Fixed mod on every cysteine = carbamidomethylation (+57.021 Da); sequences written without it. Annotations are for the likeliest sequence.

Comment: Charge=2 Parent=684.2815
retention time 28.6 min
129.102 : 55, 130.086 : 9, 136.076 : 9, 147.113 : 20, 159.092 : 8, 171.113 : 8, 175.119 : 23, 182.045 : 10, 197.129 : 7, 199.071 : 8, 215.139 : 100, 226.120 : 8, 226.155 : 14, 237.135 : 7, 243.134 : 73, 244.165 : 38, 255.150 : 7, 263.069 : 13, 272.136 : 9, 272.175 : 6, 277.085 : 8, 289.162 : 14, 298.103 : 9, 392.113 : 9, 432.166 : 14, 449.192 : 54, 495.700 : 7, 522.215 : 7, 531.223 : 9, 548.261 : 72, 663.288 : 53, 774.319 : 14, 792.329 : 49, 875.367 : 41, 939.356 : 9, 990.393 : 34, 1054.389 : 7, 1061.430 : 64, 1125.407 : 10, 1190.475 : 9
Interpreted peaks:
175.119,y1
215.139,a2
243.134,b2
263.069,int DM[+15.9949]
272.136,y2-NH3
277.085,int M[+15.9949]E
289.162,y2
392.113,int DM[+15.9949]E
432.166,y3-NH3
449.192,y3
548.261,y4
663.288,y5
774.319,y6-H2O
792.329,y6
875.367,y7-CH4SO
939.356,y7
990.393,y8-CH4SO
1054.389,y8
1061.430,y9-CH4SO
1190.475,y10-CH4SO
Assignment: LEADM[+15.9949]EDVCNR (99%)
PTMs: oxidation on M5
Theoretical neutral mass: 1366.5493 Da
Mass error: -0.6 ppm
Matched intensity: 72%
Bond coverage: 9 of 10
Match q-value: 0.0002
Neutral mass: 1366.548 Da
Residues whose order the peaks leave open: L1-E2

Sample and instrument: The protease here was trypsin. The instrument in this experiment was Q Exactive.